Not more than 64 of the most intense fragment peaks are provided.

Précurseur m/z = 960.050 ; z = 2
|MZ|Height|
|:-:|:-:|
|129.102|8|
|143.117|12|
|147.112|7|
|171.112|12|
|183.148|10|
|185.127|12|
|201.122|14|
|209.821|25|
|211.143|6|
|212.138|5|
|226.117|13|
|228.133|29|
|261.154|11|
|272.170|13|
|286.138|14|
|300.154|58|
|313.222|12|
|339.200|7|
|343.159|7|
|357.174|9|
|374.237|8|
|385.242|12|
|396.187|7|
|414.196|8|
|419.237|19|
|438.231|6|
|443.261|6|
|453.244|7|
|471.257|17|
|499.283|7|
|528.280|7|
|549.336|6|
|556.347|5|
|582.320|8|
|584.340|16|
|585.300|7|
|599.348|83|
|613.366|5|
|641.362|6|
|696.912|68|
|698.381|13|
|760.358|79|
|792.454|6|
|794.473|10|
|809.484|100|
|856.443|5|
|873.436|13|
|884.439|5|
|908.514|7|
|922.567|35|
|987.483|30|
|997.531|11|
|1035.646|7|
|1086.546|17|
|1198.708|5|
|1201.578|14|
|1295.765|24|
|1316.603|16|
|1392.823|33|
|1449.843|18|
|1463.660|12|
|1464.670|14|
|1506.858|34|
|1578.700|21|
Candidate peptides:
1) IADIGGPPYLLPLPQLNK 0.99
Modified residues: none
Molecular formula: C91H147N21O24
Intensity explained: 63%
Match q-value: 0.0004
Neutral mass: 1918.085 Da
Fragment annotation: y7 (809.484), y5 (599.348), y12++ (696.912), b3 (300.154), y8 (922.567), y14 (1506.858), y12 (1392.823), internal LN (228.133), y11 (1295.765), y13 (1449.843), internal PPYL (471.257), internal PPYLL (584.340), internal DIG (286.138), internal PQ (226.117), b2 (185.127), internal IG (171.112), internal IG-CO (143.117), y2 (261.154), b10 (997.531), internal LP-CO (183.148), internal ADIG (357.174), y3 (374.237), y1-H2O (129.102), y5-NH3 (582.320), internal DIGG (343.159), y9 (1035.646), internal LPQ (339.200), y1 (147.112), internal PQLN (453.244), y7-NH3 (792.454), internal PLPQL (549.336), internal LP (211.143), b9 (884.439), y10 (1198.708)

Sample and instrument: The origin of the sample is Actinia fragacea. Sample conditions: extract: SDT buffer protein extract, trypsin digest. Proteolysis was carried out with trypsin. Mass spectrometer: Q Exactive HF. Fragmentation method: HCD.